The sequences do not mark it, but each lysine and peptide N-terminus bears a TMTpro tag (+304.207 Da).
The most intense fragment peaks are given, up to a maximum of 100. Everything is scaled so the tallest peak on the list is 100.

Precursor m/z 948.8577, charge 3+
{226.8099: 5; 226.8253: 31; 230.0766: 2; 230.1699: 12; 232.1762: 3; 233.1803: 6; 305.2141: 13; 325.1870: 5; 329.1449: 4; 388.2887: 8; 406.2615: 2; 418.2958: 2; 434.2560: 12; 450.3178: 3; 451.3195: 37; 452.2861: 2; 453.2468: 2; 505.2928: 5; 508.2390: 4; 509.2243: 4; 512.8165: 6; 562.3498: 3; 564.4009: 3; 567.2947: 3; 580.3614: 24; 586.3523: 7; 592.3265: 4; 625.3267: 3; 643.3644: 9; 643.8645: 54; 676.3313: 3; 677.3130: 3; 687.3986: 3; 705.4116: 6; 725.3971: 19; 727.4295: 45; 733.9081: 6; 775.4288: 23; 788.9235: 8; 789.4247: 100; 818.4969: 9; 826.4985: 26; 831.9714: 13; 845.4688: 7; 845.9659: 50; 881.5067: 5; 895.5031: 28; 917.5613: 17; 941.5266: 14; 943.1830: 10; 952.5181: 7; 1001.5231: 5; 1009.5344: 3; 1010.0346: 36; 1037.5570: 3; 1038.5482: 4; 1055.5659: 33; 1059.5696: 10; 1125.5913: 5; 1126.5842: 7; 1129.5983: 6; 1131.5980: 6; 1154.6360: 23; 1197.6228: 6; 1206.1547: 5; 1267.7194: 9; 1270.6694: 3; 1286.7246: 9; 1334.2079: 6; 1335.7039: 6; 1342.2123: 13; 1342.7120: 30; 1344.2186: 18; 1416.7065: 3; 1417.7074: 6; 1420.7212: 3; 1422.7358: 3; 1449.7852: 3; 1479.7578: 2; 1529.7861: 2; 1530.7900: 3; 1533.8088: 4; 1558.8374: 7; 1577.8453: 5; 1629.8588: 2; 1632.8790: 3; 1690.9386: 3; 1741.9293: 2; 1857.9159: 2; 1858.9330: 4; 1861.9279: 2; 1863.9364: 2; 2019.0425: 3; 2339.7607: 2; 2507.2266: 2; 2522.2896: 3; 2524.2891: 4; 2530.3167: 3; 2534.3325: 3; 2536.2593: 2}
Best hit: EASKFDYQIVNDVFEK (confidence 99%)
Modifications: only the fixed ones
Backbone bonds with an ion: 15 of 15
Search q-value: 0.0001
Source protein: Guanylate kinase (gmk, P60549)
Residues: 156-171
Protein's organism: Bdellovibrio bacteriovorus
Assigned peaks: [(230.0766, "internal-ND"), (305.2141, "intact tag"), (329.1449, "internal-VND"), (406.2615, "a1"), (434.2560, "b1"), (451.3195, "y1"), (505.2928, "b2"), (512.8165, "b4(2+)"), (562.3498, "y2-18"), (580.3614, "y2"), (586.3523, "b5(2+)"), (592.3265, "b3"), (643.8645, "b6(2+)"), (725.3971, "b7(2+)"), (727.4295, "y3"), (789.4247, "b8(2+)"), (826.4985, "y4"), (845.9659, "b9(2+)"), (895.5031, "b10(2+)"), (941.5266, "y5"), (943.1830, "prec-17(3+)"), (952.5181, "b11(2+)"), (1001.5231, "b12-17(2+)"), (1010.0346, "b12(2+)"), (1037.5570, "y6-18"), (1038.5482, "y6-17"), (1055.5659, "y6"), (1059.5696, "b13(2+)"), (1154.6360, "y7"), (1197.6228, "b15(2+)"), (1206.1547, "y15(2+)"), (1267.7194, "y8"), (1286.7246, "b6"), (1449.7852, "b7"), (1558.8374, "y10"), (1577.8453, "b8"), (1690.9386, "b9")]

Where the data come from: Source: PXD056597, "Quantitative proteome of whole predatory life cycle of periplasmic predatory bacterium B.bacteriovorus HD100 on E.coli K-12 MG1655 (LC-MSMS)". Derived from Bdellovibrio bacteriovorus HD100. Recorded for this sample: strain: HD100 and K-12 MG1655; material: cell pellet; genotype: wild type; medium: Ca/HEPES buffer. Enzyme used for proteolysis: trypsin. Spectrometer: Orbitrap Fusion Lumos.